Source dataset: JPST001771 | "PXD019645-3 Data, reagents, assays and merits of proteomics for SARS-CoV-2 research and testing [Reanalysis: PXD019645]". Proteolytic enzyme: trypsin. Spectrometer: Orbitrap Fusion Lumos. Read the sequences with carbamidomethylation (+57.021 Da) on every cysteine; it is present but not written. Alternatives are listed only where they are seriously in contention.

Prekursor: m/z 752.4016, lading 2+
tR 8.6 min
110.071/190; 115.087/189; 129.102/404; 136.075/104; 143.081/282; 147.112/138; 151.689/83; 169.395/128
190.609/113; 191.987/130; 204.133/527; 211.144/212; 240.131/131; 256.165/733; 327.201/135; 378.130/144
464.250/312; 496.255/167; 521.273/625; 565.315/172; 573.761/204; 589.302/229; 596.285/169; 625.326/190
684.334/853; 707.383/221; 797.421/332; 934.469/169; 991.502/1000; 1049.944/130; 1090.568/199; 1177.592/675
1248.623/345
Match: AALASVGHLYGPYGK
Reliability: almost certain, 99%
Modifications: none | Calculated monoisotopic mass: 1502.7882 Da | Precursor error: +0.3 ppm | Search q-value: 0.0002 | Neutral mass: 1502.789 Da
Identified fragments: {"H immonium": 110.071, "a2": 115.087, "y1-H2O": 129.102, "Y immonium": 136.075, "b2": 143.081, "y1": 147.112, "y2": 204.133, "b3": 256.165, "b4": 327.201, "y4": 464.250, "y9++": 496.255, "y5": 521.273, "y11++": 589.302, "y6": 684.334, "b8": 707.383, "y7": 797.421, "y8": 934.469, "y9": 991.502, "y10": 1090.568, "y11": 1177.592, "y12": 1248.623}